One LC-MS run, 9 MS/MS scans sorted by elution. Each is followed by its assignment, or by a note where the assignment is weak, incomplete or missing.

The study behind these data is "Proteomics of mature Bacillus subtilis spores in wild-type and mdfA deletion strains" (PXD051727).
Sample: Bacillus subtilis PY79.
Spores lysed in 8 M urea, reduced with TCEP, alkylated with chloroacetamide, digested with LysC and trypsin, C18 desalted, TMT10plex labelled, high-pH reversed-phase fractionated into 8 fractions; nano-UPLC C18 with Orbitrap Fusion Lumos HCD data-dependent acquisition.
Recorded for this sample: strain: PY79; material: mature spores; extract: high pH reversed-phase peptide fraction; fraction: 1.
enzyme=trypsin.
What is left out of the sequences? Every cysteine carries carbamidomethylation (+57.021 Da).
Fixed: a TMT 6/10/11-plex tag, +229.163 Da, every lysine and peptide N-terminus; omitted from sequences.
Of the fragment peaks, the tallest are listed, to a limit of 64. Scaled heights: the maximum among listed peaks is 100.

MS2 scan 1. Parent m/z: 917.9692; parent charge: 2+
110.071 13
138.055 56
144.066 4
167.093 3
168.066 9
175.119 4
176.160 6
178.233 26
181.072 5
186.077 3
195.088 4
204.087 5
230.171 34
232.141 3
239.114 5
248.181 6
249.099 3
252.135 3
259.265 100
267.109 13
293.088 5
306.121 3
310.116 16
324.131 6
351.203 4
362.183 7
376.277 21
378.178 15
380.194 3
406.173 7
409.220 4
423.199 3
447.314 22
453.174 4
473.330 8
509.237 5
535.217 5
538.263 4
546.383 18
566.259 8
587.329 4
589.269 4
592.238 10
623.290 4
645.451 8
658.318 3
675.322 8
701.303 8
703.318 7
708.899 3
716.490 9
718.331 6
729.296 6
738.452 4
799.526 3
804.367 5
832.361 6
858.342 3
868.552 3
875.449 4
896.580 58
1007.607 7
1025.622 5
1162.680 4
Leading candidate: unknown

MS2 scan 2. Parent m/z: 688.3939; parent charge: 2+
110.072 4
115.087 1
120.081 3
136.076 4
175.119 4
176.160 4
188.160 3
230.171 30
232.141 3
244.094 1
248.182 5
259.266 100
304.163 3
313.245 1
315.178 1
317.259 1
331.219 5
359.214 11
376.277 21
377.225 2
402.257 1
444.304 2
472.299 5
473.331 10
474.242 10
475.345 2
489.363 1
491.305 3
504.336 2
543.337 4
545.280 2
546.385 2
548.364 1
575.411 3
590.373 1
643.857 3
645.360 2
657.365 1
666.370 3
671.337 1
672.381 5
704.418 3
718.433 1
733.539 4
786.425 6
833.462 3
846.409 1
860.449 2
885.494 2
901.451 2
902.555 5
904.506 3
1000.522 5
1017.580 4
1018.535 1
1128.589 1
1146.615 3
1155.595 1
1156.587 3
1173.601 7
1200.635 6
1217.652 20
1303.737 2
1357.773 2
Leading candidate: ELAENVDK
Assignment confidence: almost certain, 98%
Formula: C54[13C]8H104N12[15N]2O20
Precursor mass error: -2.0 ppm
Intensity explained: 31%
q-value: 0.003
Assignments:
230.171	whole tag
331.219	a1
359.214	b1
376.277	y1
444.304	a2
472.299	b2
491.305	y2
543.337	b3
590.373	y3
672.381	b4
704.418	y4
786.425	b5
833.462	y5
885.494	b6
904.506	y6
1000.522	b7
1017.580	y7

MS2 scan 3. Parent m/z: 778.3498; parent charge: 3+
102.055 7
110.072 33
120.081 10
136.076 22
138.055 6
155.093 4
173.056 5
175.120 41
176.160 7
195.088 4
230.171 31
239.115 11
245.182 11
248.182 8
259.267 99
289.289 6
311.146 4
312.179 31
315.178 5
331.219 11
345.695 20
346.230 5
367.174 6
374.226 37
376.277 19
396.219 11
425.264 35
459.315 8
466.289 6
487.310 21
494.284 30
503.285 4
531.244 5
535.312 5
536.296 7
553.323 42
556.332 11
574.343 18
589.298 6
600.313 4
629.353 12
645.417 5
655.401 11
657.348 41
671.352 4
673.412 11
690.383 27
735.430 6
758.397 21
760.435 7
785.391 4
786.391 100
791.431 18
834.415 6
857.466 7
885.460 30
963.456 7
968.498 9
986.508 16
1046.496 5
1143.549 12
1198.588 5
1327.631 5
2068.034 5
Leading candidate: unknown

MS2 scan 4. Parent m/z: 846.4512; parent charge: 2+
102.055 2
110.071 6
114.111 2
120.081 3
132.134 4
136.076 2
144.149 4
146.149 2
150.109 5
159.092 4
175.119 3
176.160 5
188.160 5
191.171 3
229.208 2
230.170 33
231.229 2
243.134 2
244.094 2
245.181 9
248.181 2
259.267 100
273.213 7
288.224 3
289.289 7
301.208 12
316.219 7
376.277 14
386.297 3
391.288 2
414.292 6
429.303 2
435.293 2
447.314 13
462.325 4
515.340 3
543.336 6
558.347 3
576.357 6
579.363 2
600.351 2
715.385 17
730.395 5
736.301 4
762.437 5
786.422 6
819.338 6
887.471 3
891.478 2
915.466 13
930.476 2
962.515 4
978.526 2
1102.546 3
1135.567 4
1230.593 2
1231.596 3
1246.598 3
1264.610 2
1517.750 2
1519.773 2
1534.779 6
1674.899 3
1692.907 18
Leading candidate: ATLGDNNGTGGEK
Assignment confidence: more likely than not, 70%
Assignments:
102.055	imm(E)
230.170	whole tag
273.213	a1
301.208	b1
376.277	y1
515.340	b3
891.478	y7

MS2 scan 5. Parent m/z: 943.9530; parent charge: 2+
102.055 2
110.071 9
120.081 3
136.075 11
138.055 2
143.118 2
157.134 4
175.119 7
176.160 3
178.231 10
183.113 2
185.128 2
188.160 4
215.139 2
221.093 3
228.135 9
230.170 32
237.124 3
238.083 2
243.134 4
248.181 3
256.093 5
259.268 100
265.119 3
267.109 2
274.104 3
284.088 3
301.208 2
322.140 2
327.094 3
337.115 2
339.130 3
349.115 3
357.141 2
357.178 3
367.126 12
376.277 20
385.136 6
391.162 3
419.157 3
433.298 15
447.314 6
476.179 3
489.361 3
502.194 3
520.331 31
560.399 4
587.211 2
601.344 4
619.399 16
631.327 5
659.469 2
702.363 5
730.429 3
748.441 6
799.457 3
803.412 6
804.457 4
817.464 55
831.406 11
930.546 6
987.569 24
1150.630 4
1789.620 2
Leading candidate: unknown

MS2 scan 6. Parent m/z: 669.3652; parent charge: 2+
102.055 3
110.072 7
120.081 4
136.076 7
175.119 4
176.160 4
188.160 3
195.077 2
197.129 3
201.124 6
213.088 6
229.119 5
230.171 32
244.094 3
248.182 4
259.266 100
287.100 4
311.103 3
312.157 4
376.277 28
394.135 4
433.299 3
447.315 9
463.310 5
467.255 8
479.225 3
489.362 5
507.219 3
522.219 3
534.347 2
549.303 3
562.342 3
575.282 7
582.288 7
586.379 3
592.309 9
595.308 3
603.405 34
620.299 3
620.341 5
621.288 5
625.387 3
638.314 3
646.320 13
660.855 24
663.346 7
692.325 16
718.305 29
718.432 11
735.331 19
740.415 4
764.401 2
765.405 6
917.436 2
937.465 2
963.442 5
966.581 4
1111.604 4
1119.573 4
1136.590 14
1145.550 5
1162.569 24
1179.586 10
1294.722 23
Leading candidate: none found

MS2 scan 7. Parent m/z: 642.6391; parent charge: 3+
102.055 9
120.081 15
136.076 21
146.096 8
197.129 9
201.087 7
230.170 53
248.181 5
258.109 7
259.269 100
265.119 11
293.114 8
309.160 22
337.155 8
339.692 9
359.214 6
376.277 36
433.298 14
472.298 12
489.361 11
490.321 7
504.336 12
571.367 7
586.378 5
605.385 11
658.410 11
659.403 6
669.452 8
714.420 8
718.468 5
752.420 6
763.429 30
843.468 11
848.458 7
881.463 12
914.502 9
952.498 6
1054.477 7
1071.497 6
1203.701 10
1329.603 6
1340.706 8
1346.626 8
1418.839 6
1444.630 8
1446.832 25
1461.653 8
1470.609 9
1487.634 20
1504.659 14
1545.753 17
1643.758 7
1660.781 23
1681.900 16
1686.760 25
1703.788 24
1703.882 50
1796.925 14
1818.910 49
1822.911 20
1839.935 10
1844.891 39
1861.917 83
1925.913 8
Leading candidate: not identified

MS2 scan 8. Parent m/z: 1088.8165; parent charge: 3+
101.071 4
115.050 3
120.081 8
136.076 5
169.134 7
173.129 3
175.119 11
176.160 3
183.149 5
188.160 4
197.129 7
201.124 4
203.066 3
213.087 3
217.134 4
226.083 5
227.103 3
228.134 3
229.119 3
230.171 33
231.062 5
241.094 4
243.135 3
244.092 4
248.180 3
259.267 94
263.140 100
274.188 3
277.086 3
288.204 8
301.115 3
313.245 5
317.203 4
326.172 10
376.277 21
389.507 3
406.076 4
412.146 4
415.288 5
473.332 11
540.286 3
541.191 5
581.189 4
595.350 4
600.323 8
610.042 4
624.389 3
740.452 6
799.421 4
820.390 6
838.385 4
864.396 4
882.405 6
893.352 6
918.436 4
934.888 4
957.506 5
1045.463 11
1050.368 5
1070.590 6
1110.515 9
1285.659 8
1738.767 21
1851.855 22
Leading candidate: unknown

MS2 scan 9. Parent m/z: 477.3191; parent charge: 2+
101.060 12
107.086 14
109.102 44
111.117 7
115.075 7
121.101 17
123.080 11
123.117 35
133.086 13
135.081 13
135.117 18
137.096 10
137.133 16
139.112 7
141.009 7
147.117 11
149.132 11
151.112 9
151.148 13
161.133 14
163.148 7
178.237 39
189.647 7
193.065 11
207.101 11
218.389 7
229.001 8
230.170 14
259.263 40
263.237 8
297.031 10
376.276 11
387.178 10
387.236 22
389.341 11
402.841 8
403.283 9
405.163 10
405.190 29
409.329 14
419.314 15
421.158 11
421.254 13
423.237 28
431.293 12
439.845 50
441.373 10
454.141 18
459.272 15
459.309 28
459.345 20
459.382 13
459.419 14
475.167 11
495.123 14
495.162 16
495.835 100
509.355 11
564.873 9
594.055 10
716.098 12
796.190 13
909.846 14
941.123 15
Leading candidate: not identified